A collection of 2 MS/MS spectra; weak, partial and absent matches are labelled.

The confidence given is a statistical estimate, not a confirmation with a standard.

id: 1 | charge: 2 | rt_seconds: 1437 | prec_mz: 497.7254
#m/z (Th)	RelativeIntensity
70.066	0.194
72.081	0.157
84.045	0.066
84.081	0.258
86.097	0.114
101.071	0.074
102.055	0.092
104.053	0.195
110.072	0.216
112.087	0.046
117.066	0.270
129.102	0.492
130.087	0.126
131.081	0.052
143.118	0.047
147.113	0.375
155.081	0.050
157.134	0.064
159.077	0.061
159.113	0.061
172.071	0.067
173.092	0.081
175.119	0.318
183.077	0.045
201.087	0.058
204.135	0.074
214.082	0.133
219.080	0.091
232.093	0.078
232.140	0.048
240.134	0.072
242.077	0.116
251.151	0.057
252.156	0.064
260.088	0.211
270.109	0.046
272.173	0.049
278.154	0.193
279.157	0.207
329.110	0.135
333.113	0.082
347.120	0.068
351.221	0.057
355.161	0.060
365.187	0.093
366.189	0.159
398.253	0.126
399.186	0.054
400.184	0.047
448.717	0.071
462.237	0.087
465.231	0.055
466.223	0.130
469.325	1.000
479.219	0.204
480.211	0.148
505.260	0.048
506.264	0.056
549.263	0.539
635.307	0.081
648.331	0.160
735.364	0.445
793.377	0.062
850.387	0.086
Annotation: 549.263 = y5+ | 735.364 = y7+ | 175.119 = y1+ | 117.066 = a1+ | 260.088 = b2+ | 648.331 = y6+ | 72.081 = immonium V | 329.110 = b3-H2O+ | 242.077 = b2-H2O+ | 102.055 = immonium E | 850.387 = y8+ | 232.093 = a2+ | 347.120 = b3+ | 84.045 = immonium E-H2O | 112.087 = immonium R-NH3
First choice: [+57.0215]-SDSVSASER
Conf.: 0.70
Other candidates: SD[+57.0215]SVSASER, 0.10; none of these, 0.20
Same sequence; the site is what is uncertain.
Protein match: 17S U2 SnRNP complex component HTATSF1 (HTATSF1, O43719) | Position in protein: 385-393 | Neutral mass: 993.436 Da

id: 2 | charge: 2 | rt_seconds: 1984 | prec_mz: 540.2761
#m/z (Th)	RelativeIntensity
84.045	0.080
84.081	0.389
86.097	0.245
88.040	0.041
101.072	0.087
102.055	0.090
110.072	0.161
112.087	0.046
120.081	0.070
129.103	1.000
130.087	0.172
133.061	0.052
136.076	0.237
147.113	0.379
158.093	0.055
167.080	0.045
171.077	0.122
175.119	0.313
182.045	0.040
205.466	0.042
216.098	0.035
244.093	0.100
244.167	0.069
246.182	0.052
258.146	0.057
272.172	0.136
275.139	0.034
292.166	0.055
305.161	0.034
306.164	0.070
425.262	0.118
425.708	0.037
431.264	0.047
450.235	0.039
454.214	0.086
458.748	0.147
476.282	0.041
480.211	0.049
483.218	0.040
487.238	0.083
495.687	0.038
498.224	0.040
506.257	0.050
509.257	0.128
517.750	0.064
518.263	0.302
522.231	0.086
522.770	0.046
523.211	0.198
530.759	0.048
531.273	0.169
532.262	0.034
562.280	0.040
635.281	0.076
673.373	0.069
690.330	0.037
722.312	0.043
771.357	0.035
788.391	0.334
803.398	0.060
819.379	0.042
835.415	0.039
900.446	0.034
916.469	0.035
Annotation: 129.103 = y1-H2O+ | 84.081 = immonium K-NH3 | 147.113 = y1+ | 788.391 = y7+ | 86.097 = immonium L/I | 136.076 = immonium Y | 130.087 = y1-NH3+ | 531.273 = precursor-H2O++ | 458.748 = y8++ | 101.072 = immonium Q | 84.045 = immonium Q-NH3 | 673.373 = y6+ | 292.166 = b2+ | 431.264 = y4+ | 88.040 = immonium D | 450.235 = y8-NH3++ | 916.469 = y8+ | 771.357 = y7-NH3+ | 275.139 = b2-NH3+
First choice: YKDNQGNLK
Conf.: 0.99
Other candidates: -
Monoisotopic mass: 1078.5407 Da | Protein match: 17S U2 SnRNP complex component HTATSF1 (HTATSF1, O43719) | Position in protein: 173-181 | Neutral mass: 1078.538 Da | Order taken from the database: N4-Q5, G6-L8

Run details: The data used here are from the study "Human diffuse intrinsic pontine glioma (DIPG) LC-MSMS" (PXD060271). The sample material stems from Homo sapiens. Peptides were produced with trypsin as the protease. Recorded with HCD fragmentation (instrument: Q Exactive HF).